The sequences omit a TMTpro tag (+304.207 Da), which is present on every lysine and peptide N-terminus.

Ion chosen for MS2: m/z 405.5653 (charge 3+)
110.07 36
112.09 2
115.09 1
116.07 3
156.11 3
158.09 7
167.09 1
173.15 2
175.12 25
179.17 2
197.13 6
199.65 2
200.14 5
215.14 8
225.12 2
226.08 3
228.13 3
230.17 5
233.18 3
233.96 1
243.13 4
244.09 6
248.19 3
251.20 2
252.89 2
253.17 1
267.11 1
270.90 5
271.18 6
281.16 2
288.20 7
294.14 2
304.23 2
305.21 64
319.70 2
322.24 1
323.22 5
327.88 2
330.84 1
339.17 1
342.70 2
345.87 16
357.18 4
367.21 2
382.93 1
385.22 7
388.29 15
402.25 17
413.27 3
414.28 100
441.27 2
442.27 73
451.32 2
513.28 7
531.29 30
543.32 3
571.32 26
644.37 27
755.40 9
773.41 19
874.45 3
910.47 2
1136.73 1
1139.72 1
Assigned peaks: 175.12 y1, 288.20 y2, 402.25 y3, 531.29 y4, 644.37 y5, 773.41 y6, 442.27 b1, 571.32 b2, 342.70 b3(2+), 158.09 y1-NH3, 271.18 y2-NH3, 385.22 y3-NH3, 513.28 y4-H2O, 755.40 y6-H2O, 414.28 a1, 543.32 a2, 200.14 internal-NL-CO, 215.14 internal-EL-CO, 225.12 internal-EL-H2O, 226.08 internal-EN-H2O, 228.13 internal-NL, 243.13 internal-EL, 244.09 internal-EN, 339.17 internal-LEN-H2O, 357.18 internal-LEN, 110.07 imm. H, 112.09 imm. R-NH3, 305.21 intact tag
Peptide candidates:
- HELENLR: medium
- HEIENLR: very low
Leucine and isoleucine cannot be told apart here.
Precursor neutral mass: 1213.674 Da

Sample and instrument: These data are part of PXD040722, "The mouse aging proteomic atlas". Organism: Mus musculus. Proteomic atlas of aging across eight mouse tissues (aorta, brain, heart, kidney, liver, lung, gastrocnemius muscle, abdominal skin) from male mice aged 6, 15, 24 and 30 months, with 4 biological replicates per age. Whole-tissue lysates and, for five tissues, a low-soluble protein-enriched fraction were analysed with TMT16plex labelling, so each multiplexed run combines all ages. Sample conditions: strain: C57BL/6J; genotype: wild type; mixed in run: ages 6, 15, 24 and 30 months. Digestion enzyme: trypsin. The data come from Orbitrap Fusion Lumos.